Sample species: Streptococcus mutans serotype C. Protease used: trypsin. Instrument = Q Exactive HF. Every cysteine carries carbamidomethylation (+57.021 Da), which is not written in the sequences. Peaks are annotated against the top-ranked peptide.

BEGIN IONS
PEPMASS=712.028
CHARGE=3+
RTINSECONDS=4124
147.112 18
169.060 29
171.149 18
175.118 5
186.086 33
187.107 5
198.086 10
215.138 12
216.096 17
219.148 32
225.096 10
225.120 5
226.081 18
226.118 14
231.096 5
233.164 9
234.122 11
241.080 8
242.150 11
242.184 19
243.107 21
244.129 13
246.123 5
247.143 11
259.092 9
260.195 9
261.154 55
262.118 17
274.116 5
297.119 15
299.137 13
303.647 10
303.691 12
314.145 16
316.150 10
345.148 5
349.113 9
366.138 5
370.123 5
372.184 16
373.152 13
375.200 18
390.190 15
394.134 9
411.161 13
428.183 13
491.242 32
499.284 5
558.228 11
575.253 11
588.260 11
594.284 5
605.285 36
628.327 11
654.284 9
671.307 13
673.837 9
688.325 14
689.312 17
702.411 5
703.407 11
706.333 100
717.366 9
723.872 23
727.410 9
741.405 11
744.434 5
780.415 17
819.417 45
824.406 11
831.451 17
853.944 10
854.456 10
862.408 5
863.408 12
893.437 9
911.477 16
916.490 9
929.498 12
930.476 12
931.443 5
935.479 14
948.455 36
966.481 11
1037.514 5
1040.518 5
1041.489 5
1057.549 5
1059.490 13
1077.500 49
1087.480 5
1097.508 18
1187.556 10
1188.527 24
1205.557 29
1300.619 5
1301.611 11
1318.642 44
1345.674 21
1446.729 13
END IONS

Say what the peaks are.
{"y1": 147.112, "b2-NH3": 169.060, "b2": 186.086, "internal-TN-H2O": 198.086, "internal-LT": 215.138, "internal-TN": 216.096, "internal-TE": 231.096, "internal-NF-CO": 234.122, "internal-EE-H2O": 241.080, "internal-LQ": 242.150, "internal-LK": 242.184, "internal-NQ": 243.107, "y2-NH3": 244.129, "y4²⁺": 246.123, "internal-EE": 259.092, "y2": 261.154, "internal-NF": 262.118, "b3-NH3": 297.119, "b3": 314.145, "y3-H2O": 372.184, "internal-NFL": 375.200, "b4-NH3": 411.161, "b4": 428.183, "y4": 491.242, "internal-KLQE": 499.284, "b5-NH3": 558.228, "b5": 575.253, "y5-NH3": 588.260, "y10-H2O²⁺": 594.284, "y5": 605.285, "b6-NH3": 671.307, "y6-H2O": 688.325, "y6-NH3": 689.312, "y6": 706.333, "y12²⁺": 723.872, "y13²⁺": 780.415, "y7": 819.417, "y14²⁺": 853.944, "y8": 948.455, "y16-NH3²⁺": 966.481, "y9-H2O": 1059.490, "y9": 1077.500, "y10-H2O": 1187.556, "y10-NH3": 1188.527, "y10": 1205.557, "y11-H2O": 1300.619, "y11-NH3": 1301.611, "y11": 1318.642, "y12": 1446.729}

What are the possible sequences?
ANQNFLKLQEELTNTENK - confident